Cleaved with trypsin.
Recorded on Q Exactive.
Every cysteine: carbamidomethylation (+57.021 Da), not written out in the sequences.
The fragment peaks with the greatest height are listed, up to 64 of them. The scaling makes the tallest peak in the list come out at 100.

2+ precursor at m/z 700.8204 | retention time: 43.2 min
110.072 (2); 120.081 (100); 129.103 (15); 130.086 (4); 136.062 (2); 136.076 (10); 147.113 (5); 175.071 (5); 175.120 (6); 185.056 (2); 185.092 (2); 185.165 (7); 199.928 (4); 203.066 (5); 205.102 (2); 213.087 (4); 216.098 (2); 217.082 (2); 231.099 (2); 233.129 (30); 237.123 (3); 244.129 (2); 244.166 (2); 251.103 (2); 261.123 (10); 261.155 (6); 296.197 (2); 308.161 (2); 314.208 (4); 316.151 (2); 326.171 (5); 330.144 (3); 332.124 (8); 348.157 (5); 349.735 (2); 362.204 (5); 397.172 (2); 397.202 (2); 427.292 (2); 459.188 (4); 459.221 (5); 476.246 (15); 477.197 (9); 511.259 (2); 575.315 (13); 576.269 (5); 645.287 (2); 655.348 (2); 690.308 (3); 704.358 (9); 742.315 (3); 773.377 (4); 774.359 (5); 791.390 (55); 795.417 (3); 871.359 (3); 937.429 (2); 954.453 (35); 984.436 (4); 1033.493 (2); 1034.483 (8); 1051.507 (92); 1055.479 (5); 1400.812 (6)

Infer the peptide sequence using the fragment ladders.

The precursor has m/z 700.8204 and charge 2+, which gives a neutral mass of 1399.626 Da.

The y ions, taken from the C-terminus, build up from water plus a proton (19.018):
y1 147.113: +128.095 = K
y2 261.155: +114.042 = N
y3 362.204: +101.049 = T
y4 476.246: +114.042 = N
y5 575.315: +99.069 = V
y6 704.358: +129.043 = E
y7 791.390: +87.032 = S
y8 954.453: +163.063 = Y
y9 1051.507: +97.054 = P
End of the y ladder to MH+: 349.13 = possibly W + Y (order not shown)

Together the steps give (349.13 Da)PYSEVNTNK, with each open stretch written as its mass.

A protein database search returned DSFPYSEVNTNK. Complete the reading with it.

349.13 = DSF (calculated 349.127)
Total: 1399.626 Da calculated, 1399.626 Da from the precursor.

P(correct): 99%
Peak identities: F immonium = 120.081 | y9 = 1051.507 | y7 = 791.390 | y8 = 954.453 | int(PY-CO) = 233.129 | y4 = 476.246 | y1-H2O = 129.103 | y5 = 575.315 | int(PY) = 261.123 | Y immonium = 136.076 | int(PYSE) = 477.197 | y6 = 704.358 | y9-NH3 = 1034.483 | b3-H2O = 332.124 | y2 = 261.155 | y4-NH3 = 459.221 | b2 = 203.066 | y1 = 147.113 | int(PYS) = 348.157 | int(PYSEV) = 576.269 | a2 = 175.071 | y7-NH3 = 774.359 | y3 = 362.204 | y1-NH3 = 130.086 | y7-H2O = 773.377 | int(PYS-H2O) = 330.144 | int(PYSEVN) = 690.308 | int(NT) = 216.098 | b2-H2O = 185.056 | y8-NH3 = 937.429 | int(SE) = 217.082 | y2-NH3 = 244.129 | int(YS) = 251.103 | y9-H2O = 1033.493 | int(SEV) = 316.151